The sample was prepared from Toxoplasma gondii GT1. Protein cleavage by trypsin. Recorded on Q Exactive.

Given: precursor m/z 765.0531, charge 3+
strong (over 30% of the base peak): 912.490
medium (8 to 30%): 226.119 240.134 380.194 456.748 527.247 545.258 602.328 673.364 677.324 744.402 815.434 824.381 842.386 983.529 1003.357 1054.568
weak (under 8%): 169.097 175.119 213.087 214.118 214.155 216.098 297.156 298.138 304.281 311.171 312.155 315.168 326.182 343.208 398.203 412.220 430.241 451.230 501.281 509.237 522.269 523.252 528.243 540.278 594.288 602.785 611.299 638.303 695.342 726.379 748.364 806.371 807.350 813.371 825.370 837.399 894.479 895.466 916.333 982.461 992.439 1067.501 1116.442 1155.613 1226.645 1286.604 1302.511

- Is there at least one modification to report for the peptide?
  Modifications to report: none.

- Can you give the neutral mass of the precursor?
  Take the m/z, subtract 1.00728, multiply what remains by 3, and you get 2292.137 Da.

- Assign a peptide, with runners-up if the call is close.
  ETVNTPEAPQATAAPAAATASPAR (prob. 99%)

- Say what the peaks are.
    169.097 AP internal
  175.119 y1
  213.087 b2-H2O
  214.118 VN internal
  216.098 NT internal
  226.119 PQ internal
  240.134 AAP internal
  297.156 APQ internal
  298.138 PEA internal
  311.171 AAPA internal
  312.155 b3-H2O
  315.168 TVN internal
  326.182 y3-NH3
  343.208 y3
  398.203 PQAT internal
  412.220 VNTP internal
  430.241 y4
  456.748 y10++
  501.281 y5
  523.252 PEAPQ internal
  527.247 b5-H2O
  540.278 PQATAA internal
  545.258 b5
  594.288 PEAPQA internal
  602.328 y6
  673.364 y7
  726.379 y16++
  744.402 y8
  815.434 y9
  824.381 b8-H2O
  825.370 b8-NH3
  842.386 b8
  894.479 y10-H2O
  895.466 y10-NH3
  912.490 y10
  983.529 y11
  1054.568 y12
  1067.501 b10
  1155.613 y13
  1226.645 y14

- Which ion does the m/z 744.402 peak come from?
  At m/z 744.402: y8, corresponding to the last 8 residues (AATASPAR), charge 1+.

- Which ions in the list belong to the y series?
  y1, y3, y4, y5, y6, y7, y8, y9, y10, y11, y12, y13, y14 and y16.

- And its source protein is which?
  Uncharacterized protein (TGGT1_230940, S7V277), residues 309 to 332.

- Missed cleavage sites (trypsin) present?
  It has none.